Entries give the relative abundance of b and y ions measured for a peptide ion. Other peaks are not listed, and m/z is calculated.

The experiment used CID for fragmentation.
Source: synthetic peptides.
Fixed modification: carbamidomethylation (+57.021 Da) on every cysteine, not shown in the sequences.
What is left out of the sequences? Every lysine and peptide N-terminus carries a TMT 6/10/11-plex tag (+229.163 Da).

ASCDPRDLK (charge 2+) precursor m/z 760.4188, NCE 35
• Peak: 376.276, Intensity: 3 [y1+]
• Peak: 429.274, Intensity: 11 [y5++]
• Peak: 489.360, Intensity: 11 [y2+]
• Peak: 516.242, Intensity: 1 [b7++]
• Peak: 548.270, Intensity: 1 [b3+]
• Peak: 572.785, Intensity: 2 [b8++]
• Peak: 604.387, Intensity: 3 [y3+]
• Peak: 610.319, Intensity: 1 [y8++]
• Peak: 663.297, Intensity: 100 [b4+]
• Peak: 857.541, Intensity: 99 [y5+]
• Peak: 1031.478, Intensity: 8 [b7+]

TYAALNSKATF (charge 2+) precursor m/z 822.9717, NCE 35
• Peak: 331.218, Intensity: 13 [b1+]
• Peak: 494.281, Intensity: 16 [b2+]
• Peak: 540.816, Intensity: 2 [y8++]
• Peak: 565.318, Intensity: 24 [b3+]
• Peak: 636.355, Intensity: 28 [b4+]
• Peak: 654.390, Intensity: 45 [b8++]
• Peak: 657.866, Intensity: 100 [y10++]
• Peak: 689.908, Intensity: 60 [b9++]
• Peak: 695.429, Intensity: 8 [y4+]
• Peak: 740.432, Intensity: 54 [b10++]
• Peak: 749.440, Intensity: 55 [b5+]
• Peak: 782.461, Intensity: 18 [y5+]
• Peak: 863.482, Intensity: 14 [b6+]
• Peak: 896.504, Intensity: 26 [y6+]
• Peak: 950.514, Intensity: 5 [b7+]
• Peak: 1009.588, Intensity: 23 [y7+]
• Peak: 1080.625, Intensity: 25 [y8+]
• Peak: 1151.662, Intensity: 21 [y9+]
• Peak: 1314.725, Intensity: 21 [y10+]

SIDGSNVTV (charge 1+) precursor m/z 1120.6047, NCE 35
• Peak: 317.202, Intensity: 2 [b1+]
• Peak: 430.286, Intensity: 9 [b2+]
• Peak: 545.313, Intensity: 93 [b3+]
• Peak: 602.335, Intensity: 7 [b4+]
• Peak: 689.367, Intensity: 15 [b5+]
• Peak: 803.410, Intensity: 77 [b6+]
• Peak: 804.410, Intensity: 7 [y8+]
• Peak: 902.478, Intensity: 100 [b7+]
• Peak: 1003.526, Intensity: 53 [b8+]

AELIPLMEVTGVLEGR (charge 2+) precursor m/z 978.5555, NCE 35
• Peak: 301.207, Intensity: 4 [b1+]
• Peak: 361.183, Intensity: 1 [y3+]
• Peak: 430.250, Intensity: 31 [b2+]
• Peak: 474.267, Intensity: 3 [y4+]
• Peak: 543.334, Intensity: 45 [b3+]
• Peak: 630.357, Intensity: 2 [y6+]
• Peak: 656.418, Intensity: 47 [b4+]
• Peak: 707.392, Intensity: 1 [y13++]
• Peak: 731.405, Intensity: 3 [y7+]
• Peak: 753.471, Intensity: 1 [b5+]
• Peak: 830.473, Intensity: 8 [y8+]
• Peak: 866.555, Intensity: 5 [b6+]
• Peak: 959.516, Intensity: 3 [y9+]
• Peak: 997.595, Intensity: 4 [b7+]
• Peak: 1090.556, Intensity: 4 [y10+]
• Peak: 1126.638, Intensity: 4 [b8+]
• Peak: 1203.640, Intensity: 3 [y11+]
• Peak: 1225.706, Intensity: 3 [b9+]
• Peak: 1300.693, Intensity: 100 [y12+]
• Peak: 1326.754, Intensity: 1 [b10+]
• Peak: 1383.776, Intensity: 1 [b11+]
• Peak: 1413.777, Intensity: 12 [y13+]
• Peak: 1482.844, Intensity: 2 [b12+]
• Peak: 1526.861, Intensity: 7 [y14+]
• Peak: 1655.904, Intensity: 4 [y15+]
• Peak: 1724.971, Intensity: 2 [b14+]
• Peak: 1781.992, Intensity: 1 [b15+]